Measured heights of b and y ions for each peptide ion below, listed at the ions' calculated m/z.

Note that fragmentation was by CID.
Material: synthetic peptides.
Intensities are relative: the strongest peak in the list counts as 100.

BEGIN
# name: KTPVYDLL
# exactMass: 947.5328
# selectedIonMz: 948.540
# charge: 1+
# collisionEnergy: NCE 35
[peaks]
327.203 / 1% = b3
360.213 / 7% = y3
426.271 / 4% = b4
523.276 / 5% = y4
589.334 / 10% = b5
622.345 / 1% = y5
704.361 / 38% = b6
719.397 / 100% = y6
817.445 / 64% = b7
820.445 / 23% = y7
END

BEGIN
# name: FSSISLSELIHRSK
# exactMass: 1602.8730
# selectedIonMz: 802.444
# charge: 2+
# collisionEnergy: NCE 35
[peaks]
234.145 / 3% = y2
235.108 / 3% = b2
322.140 / 5% = b3
390.246 / 29% = y3
435.224 / 6% = b4
441.761 / 3% = y7^2+
485.277 / 9% = y8^2+
522.256 / 6% = b5
527.305 / 87% = y4
541.819 / 5% = y9^2+
585.336 / 31% = y10^2+
635.340 / 15% = b6
640.389 / 51% = y5
641.878 / 31% = y11^2+
685.394 / 74% = y12^2+
685.875 / 74% = b12^2+
722.372 / 6% = b7
728.910 / 20% = y13^2+
729.391 / 71% = b13^2+
753.473 / 69% = y6
851.415 / 4% = b8
882.516 / 29% = y7
964.499 / 8% = b9
969.548 / 100% = y8
1077.583 / 7% = b10
1082.632 / 33% = y9
1169.664 / 70% = y10
1214.642 / 33% = b11
1282.748 / 3% = y11
1369.780 / 5% = y12
1370.743 / 24% = b12
1456.812 / 2% = y13
1457.775 / 3% = b13
END

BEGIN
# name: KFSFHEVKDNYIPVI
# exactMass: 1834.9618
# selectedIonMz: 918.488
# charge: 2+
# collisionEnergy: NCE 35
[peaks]
276.171 / 1% = b2
328.223 / 24% = y3
363.203 / 1% = b3
438.224 / 1% = b7^2+
441.307 / 3% = y4
481.271 / 1% = y8^2+
502.272 / 1% = b8^2+
510.271 / 2% = b4
595.327 / 1% = y10^2+
604.370 / 1% = y5
616.807 / 1% = b10^2+
647.330 / 5% = b5
698.338 / 6% = b11^2+
718.413 / 2% = y6
737.390 / 2% = y12^2+
754.880 / 58% = b12^2+
776.373 / 7% = b6
780.906 / 1% = y13^2+
803.407 / 16% = b13^2+
833.440 / 2% = y7
852.941 / 69% = b14^2+
854.441 / 18% = y14^2+
875.441 / 13% = b7
961.535 / 7% = y8
1003.536 / 5% = b8
1060.604 / 4% = y9
1118.563 / 6% = b9
1189.646 / 3% = y10
1232.606 / 3% = b10
1326.705 / 3% = y11
1395.669 / 4% = b11
1473.774 / 1% = y12
1508.753 / 100% = b12
1560.806 / 1% = y13
1707.874 / 1% = y14
END

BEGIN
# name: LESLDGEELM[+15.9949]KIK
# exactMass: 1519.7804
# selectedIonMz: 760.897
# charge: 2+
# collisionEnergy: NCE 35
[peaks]
243.134 / 11% = b2
260.197 / 12% = y2
330.166 / 6% = b3
388.292 / 7% = y3
389.231 / 9% = y6^2+
443.250 / 3% = b4
453.752 / 2% = y7^2+
482.263 / 8% = y8^2+
535.327 / 9% = y4
539.776 / 6% = y9^2+
558.277 / 17% = b5
596.318 / 13% = y10^2+
615.298 / 10% = b6
631.303 / 11% = b11^2+
639.834 / 100% = y11^2+
648.411 / 14% = y5
704.355 / 19% = y12^2+
744.341 / 18% = b7
777.454 / 15% = y6
873.384 / 6% = b8
906.496 / 8% = y7
963.518 / 73% = y8
986.468 / 7% = b9
1078.545 / 34% = y9
1133.503 / 6% = b10
1191.629 / 7% = y10
1261.598 / 7% = b11
1278.661 / 19% = y11
1374.682 / 25% = b12
1407.704 / 1% = y12
END

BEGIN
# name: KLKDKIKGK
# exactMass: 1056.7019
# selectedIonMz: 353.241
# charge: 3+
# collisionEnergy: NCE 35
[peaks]
147.113 / 1% = y1
204.134 / 1% = y2
223.160 / 1% = y4^2+
243.158 / 1% = b4^2+
287.208 / 6% = y5^2+
307.205 / 100% = b5^2+
363.747 / 1% = b6^2+
408.769 / 3% = y7^2+
445.313 / 2% = y4
456.305 / 9% = b8^2+
465.311 / 23% = y8^2+
485.308 / 3% = b4
613.403 / 1% = b5
688.435 / 1% = y6
726.487 / 1% = b6
END

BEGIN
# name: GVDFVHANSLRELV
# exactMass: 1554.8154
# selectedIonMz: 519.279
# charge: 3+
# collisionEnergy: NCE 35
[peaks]
157.097 / 2% = b2
231.170 / 1% = y2
272.124 / 2% = b3
315.203 / 1% = y5^2+
328.164 / 1% = b6^2+
358.719 / 1% = y6^2+
360.213 / 1% = y3
419.193 / 1% = b4
420.704 / 1% = b8^2+
451.259 / 1% = y8^2+
464.220 / 1% = b9^2+
516.314 / 1% = y4
569.322 / 7% = y10^2+
598.812 / 1% = b11^2+
629.398 / 1% = y5
642.857 / 9% = y11^2+
655.320 / 1% = b6
663.333 / 1% = b12^2+
700.370 / 100% = y12^2+
716.430 / 1% = y6
719.875 / 8% = b13^2+
726.357 / 1% = b7
830.473 / 1% = y7
840.400 / 1% = b8
901.510 / 1% = y8
927.432 / 1% = b9
1038.569 / 1% = y9
1040.516 / 1% = b10
1137.637 / 1% = y10
END

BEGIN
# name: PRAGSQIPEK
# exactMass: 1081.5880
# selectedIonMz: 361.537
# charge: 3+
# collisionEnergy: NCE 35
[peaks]
147.113 / 7% = y1
163.103 / 1% = b3^2+
187.108 / 9% = y3^2+
191.614 / 1% = b4^2+
235.130 / 3% = b5^2+
243.650 / 6% = y4^2+
254.161 / 4% = b2
276.155 / 9% = y2
299.159 / 42% = b6^2+
307.679 / 3% = y5^2+
325.198 / 1% = b3
351.195 / 3% = y6^2+
355.701 / 16% = b7^2+
373.208 / 100% = y3
379.706 / 1% = y7^2+
382.220 / 3% = b4
404.227 / 3% = b8^2+
415.224 / 3% = y8^2+
469.252 / 12% = b5
486.292 / 27% = y4
493.275 / 6% = y9^2+
597.310 / 50% = b6
614.351 / 1% = y5
701.383 / 1% = y6
710.394 / 7% = b7
758.404 / 1% = y7
829.441 / 1% = y8
END

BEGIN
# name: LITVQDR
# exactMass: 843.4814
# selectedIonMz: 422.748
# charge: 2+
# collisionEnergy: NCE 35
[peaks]
175.119 / 1% = y1
227.175 / 29% = b2
259.140 / 1% = y4^2+
290.146 / 1% = y2
309.664 / 2% = y5^2+
328.223 / 4% = b3
366.206 / 1% = y6^2+
418.204 / 3% = y3
427.292 / 1% = b4
517.273 / 7% = y4
555.350 / 1% = b5
618.321 / 100% = y5
670.377 / 1% = b6
731.405 / 1% = y6
END

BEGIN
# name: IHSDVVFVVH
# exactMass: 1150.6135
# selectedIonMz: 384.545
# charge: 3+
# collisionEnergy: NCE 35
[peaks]
126.079 / 1% = b2^2+
156.077 / 4% = y1
169.595 / 1% = b3^2+
177.610 / 1% = y3^2+
227.108 / 1% = b4^2+
251.145 / 38% = y4^2+
251.150 / 38% = b2
255.145 / 4% = y2
276.642 / 2% = b5^2+
300.679 / 12% = y5^2+
326.177 / 51% = b6^2+
338.182 / 1% = b3
350.213 / 1% = y6^2+
354.214 / 11% = y3
399.711 / 12% = b7^2+
407.727 / 1% = y7^2+
449.245 / 3% = b8^2+
451.243 / 1% = y8^2+
453.209 / 2% = b4
498.779 / 3% = b9^2+
501.282 / 100% = y4
519.772 / 1% = y9^2+
552.278 / 54% = b5
600.350 / 4% = y5
651.346 / 22% = b6
699.419 / 1% = y6
798.414 / 1% = b7
897.483 / 1% = b8
END

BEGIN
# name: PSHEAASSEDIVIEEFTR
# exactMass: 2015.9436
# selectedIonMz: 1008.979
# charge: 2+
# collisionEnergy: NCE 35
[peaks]
322.151 / 3% = b3
423.235 / 15% = y3
451.194 / 16% = b4
506.204 / 4% = b10^2+
522.231 / 16% = b5
552.278 / 25% = y4
561.295 / 3% = y9^2+
593.268 / 37% = b6
612.281 / 2% = b12^2+
669.333 / 1% = y11^2+
680.300 / 30% = b7
681.320 / 59% = y5
733.344 / 2% = b14^2+
767.332 / 12% = b8
794.404 / 53% = y6
848.407 / 3% = y15^2+
871.399 / 2% = b16^2+
893.473 / 42% = y7
896.374 / 23% = b9
916.937 / 100% = y16^2+
960.453 / 15% = y17^2+
1006.557 / 1% = y8
1011.401 / 1% = b10
1121.584 / 33% = y9
1124.485 / 34% = b11
1223.554 / 40% = b12
1250.626 / 30% = y10
1336.638 / 29% = b13
1337.658 / 75% = y11
1424.690 / 76% = y12
1465.681 / 15% = b14
1495.728 / 39% = y13
1566.765 / 36% = y14
1594.723 / 11% = b15
1695.807 / 16% = y15
1741.792 / 1% = b16
1842.839 / 1% = b17
END